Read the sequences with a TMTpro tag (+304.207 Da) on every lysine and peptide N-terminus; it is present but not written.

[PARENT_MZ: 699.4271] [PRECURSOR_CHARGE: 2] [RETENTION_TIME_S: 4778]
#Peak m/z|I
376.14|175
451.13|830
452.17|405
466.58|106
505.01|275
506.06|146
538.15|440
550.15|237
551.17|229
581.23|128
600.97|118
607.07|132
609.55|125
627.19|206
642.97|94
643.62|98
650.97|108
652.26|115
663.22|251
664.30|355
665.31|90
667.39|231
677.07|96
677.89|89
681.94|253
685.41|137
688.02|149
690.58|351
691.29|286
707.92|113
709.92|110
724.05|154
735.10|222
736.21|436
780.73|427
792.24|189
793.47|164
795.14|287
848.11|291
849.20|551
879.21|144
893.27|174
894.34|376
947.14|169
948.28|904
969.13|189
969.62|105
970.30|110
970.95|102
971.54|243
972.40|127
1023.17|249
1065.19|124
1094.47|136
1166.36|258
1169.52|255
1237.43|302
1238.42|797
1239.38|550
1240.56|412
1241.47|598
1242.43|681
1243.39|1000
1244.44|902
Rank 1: AETELVK, high
Mods: only the fixed ones
Formula: C50[13C]14H110N10[15N]4O19
Calculated mass: 1396.8423 Da
Matched intensity: 17%
Peak labels:
- 376.14: b1
- 451.13: y1
- 505.01: b2
- 550.15: y2
- 663.22: y3
- 690.58: precursor-H2O²⁺
- 735.10: b4
- 792.24: y4
- 848.11: b5
- 893.27: y5
- 947.14: b6

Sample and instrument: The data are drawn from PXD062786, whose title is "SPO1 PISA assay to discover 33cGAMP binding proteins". The biological material was derived from Bacillus phage SPO1. The study asks which proteins in Bacillus phage SPO1-infected cell lysate bind the bacterial immune signal 3′3′-cGAMP, as part of discovering the anti-CBASS protein Acb4. Lysates were incubated with buffer, 3′3′-cGAMP or 3′3′-cGG, heated across a temperature gradient, and the soluble proteins were compared by TMT-multiplexed proteome integral solubility alteration (PISA) proteomics. Sample conditions: material: phage-infected cell lysate; extract: soluble protein after heat treatment (PISA); multiplexed conditions: buffer control, 3′3′-cGAMP 200 µM, 3′3′-cGG 200 µM; heat gradient 48–58 °C. Proteolysis was carried out with trypsin. Fragmentation by CID; spectra measured on Orbitrap Eclipse. Fragment tolerance: 0.5 m/z.